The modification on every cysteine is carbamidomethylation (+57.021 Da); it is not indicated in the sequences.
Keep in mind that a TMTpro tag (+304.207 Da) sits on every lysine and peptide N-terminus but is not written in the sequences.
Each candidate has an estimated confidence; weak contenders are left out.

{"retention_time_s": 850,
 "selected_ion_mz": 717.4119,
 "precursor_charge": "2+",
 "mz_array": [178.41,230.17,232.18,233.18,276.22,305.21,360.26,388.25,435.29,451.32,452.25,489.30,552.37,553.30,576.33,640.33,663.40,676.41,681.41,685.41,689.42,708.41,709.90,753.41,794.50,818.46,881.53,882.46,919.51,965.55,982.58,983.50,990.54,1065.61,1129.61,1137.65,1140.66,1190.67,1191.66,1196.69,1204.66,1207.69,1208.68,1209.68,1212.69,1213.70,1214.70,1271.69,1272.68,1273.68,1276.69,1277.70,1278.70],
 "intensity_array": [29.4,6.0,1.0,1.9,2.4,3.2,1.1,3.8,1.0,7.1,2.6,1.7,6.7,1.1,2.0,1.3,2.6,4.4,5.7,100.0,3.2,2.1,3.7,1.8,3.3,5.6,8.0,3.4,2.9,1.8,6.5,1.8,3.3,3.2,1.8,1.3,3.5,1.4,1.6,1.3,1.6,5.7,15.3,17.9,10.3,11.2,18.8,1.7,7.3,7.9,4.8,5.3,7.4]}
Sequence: M(ox)TSLETK, probability 99%
Calculated monoisotopic mass: 1432.8093 Da; Bond coverage: 6 of 6; Protein: Proliferation marker protein Ki-67 (MKI67, P46013); Protein positions: 851-857; Neutral mass: 1432.809 Da; Order not shown by the fragments: none
Labelled peaks:
ion	m/z
precursor-64^2+	685.41
y5	881.53
y1	451.32
y2	552.37
y6	982.58
y3	681.41
b5-64	818.46
b5	882.46
y4	794.50
b4-64	689.42
cleaved tag	305.21
b6-64	919.51
y3-18	663.40
b1	452.25
precursor-18^2+	708.41
b3-64	576.33
y6-17	965.55
b4	753.41
b6	983.50
b2-64	489.30
b3	640.33
b2	553.30

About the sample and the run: Origin (species): Homo sapiens. Conditions of this sample: strain: HCT116; material: cell lysate; extract: soluble fraction after 48-58 °C heat gradient; multiplexed treatments: water control, O-acetyl-ADP-ribose, ADP-ribose, nicotinamide, NAD, AMP (1 mM each). Digestion of the proteins employed trypsin. The mass spectrometer used was Orbitrap Fusion Lumos, with HCD as the fragmentation method.